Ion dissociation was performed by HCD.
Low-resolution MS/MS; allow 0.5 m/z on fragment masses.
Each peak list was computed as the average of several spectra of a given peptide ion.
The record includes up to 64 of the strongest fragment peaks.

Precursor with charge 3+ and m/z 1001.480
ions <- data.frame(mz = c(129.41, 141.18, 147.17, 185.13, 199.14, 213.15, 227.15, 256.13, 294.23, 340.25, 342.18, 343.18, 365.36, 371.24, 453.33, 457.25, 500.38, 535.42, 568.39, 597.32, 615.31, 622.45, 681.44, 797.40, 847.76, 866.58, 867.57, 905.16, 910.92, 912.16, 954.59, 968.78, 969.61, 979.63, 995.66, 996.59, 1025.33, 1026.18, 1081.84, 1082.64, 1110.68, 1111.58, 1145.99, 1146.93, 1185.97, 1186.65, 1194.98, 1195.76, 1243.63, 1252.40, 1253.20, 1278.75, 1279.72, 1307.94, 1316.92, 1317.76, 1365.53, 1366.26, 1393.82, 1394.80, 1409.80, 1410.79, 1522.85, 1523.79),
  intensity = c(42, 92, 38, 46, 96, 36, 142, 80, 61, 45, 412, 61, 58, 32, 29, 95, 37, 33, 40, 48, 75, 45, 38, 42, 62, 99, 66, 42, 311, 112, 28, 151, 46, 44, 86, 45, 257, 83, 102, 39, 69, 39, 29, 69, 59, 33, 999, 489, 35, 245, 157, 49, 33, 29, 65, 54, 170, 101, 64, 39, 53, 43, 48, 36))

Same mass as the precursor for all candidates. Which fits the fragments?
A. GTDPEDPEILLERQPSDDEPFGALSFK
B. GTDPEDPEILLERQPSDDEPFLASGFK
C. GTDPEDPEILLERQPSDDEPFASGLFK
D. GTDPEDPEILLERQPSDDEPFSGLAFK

Best fit: D

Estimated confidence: 99%
Interpreted peaks:
1194.98: y21²⁺
910.92: y24³⁺
1025.33: y18²⁺
1252.40: y22²⁺
1365.53: y24²⁺
968.78: y17²⁺
1081.84: y19²⁺
866.58: y8
141.18: b2-H2O
995.66: y9
256.13: b3-H2O
615.31: b6
1110.68: y10
867.57: y8+i
1316.92: y23²⁺
847.76: y15²⁺
294.23: y2
365.36: y3
1409.80: y13
597.32: b6-H2O
996.59: y9+i
622.45: y6
1410.79: y13+i
797.40: b14²⁺
1111.58: y10+i
147.17: y1
500.38: b5
535.42: y5
371.24: b4
954.59: b9